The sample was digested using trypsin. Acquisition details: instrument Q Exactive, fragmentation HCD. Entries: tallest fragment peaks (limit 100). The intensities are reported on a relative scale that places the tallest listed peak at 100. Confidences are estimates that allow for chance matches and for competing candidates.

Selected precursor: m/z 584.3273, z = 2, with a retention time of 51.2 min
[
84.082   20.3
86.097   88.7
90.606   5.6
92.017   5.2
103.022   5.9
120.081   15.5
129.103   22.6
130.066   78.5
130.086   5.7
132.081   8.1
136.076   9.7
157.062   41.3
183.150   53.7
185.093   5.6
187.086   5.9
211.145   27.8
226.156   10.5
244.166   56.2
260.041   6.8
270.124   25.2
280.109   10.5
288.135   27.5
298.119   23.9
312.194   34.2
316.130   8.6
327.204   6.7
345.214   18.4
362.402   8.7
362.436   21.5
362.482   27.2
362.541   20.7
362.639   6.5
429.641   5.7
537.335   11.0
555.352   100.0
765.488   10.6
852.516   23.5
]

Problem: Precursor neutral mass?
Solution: Neutral mass = 2 × (m/z − 1.00728) = 1166.640 Da.

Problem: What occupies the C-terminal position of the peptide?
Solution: Lysine (K)

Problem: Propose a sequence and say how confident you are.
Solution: EWSPIPLTPK
Est. probability: 0.99

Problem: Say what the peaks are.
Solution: 244.166 = y2, 345.214 = y3, 555.352 = y5, 765.488 = y7, 852.516 = y8, 316.130 = b2, 129.103 = y1-18, 130.086 = y1-17, 226.156 = y2-18, 327.204 = y3-18, 298.119 = b2-18, 288.135 = a2, 183.150 = internal PI-28, 185.093 = internal SP, 211.145 = internal PI, 312.194 = internal PLT, 84.082 = K-17 immonium, 86.097 = L/I immonium